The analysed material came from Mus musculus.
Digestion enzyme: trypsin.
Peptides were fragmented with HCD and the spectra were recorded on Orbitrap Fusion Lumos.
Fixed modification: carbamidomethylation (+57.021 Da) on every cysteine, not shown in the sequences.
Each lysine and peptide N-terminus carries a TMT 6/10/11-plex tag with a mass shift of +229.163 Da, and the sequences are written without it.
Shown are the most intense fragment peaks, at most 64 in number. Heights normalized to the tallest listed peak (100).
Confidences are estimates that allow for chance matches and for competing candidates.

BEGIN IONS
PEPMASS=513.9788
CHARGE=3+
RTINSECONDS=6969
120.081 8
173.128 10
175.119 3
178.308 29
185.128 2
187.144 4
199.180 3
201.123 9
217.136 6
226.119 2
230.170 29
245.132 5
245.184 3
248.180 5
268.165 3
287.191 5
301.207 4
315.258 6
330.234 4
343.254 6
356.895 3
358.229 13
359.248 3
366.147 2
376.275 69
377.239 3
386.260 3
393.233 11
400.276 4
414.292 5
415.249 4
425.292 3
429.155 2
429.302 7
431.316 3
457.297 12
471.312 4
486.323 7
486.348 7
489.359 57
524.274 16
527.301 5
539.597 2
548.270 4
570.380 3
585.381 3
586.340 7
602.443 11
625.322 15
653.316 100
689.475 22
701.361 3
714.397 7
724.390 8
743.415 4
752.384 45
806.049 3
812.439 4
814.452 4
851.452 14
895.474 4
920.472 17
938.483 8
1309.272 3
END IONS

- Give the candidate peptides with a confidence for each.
  YMEVVSLLK - 99%

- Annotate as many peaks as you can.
  173.128 (internal-SL-CO), 201.123 (internal-SL), 230.170 (cleaved tag), 245.184 (y2++), 359.248 (y1-NH3), 376.275 (y1), 386.260 (y5-NH3++), 393.233 (b1), 489.359 (y2), 524.274 (b2), 602.443 (y3), 625.322 (a3), 653.316 (b3), 689.475 (y4), 724.390 (a4), 752.384 (b4), 851.452 (b5), 920.472 (b6-H2O), 938.483 (b6)

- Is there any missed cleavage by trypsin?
  No, none.

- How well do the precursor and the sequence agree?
  The theoretical m/z is 513.9789, which gives an error of -0.1 ppm.

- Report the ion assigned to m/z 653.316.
  The signal at m/z 653.316 is annotated b3: the first 3 residues (YME), charge 1+.

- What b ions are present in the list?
  b1, b2, b3, b4, b5 and b6.